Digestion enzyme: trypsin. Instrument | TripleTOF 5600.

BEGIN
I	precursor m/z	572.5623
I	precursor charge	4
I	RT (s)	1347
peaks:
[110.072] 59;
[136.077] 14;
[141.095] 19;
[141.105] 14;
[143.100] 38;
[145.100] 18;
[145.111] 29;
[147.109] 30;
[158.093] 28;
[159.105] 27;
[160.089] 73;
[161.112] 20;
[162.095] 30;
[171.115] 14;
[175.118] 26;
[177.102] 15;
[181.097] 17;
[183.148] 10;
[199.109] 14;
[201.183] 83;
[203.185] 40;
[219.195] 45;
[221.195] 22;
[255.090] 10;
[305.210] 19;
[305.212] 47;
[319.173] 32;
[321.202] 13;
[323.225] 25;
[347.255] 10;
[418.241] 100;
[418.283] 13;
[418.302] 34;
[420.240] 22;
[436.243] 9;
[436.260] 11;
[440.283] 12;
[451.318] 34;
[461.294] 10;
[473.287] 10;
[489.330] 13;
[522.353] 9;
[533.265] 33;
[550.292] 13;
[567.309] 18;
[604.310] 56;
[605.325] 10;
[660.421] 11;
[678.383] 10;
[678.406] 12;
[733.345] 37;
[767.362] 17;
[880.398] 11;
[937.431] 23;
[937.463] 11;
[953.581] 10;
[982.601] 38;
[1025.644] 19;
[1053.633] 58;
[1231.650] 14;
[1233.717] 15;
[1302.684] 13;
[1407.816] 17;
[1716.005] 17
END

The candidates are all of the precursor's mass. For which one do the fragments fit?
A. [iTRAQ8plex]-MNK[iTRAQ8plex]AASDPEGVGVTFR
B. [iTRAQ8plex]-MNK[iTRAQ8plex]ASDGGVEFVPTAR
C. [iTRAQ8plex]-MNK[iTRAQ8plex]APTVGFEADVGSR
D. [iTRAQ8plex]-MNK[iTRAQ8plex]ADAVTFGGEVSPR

C
The counts of b and y ions that match are 6 for A, 5 for B, 13 for C and 5 for D.

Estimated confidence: high, 99%
Explained peaks:
y1 +R: 175.118
y3 +GS: 319.173
y3++: 160.089
y4 +V: 418.241
y5 +D: 533.265
y6 +A: 604.310
y7 +E: 733.345
y9 +GF: 937.431
b1 +[iTRAQ8plex]-M: 436.260
b2 +N: 550.292
b3 +K[iTRAQ8plex]: 982.601
b4 +A: 1053.633
b8: 1407.816
y1-NH3: 158.093
b6-H2O: 1233.717
tag ion: 305.212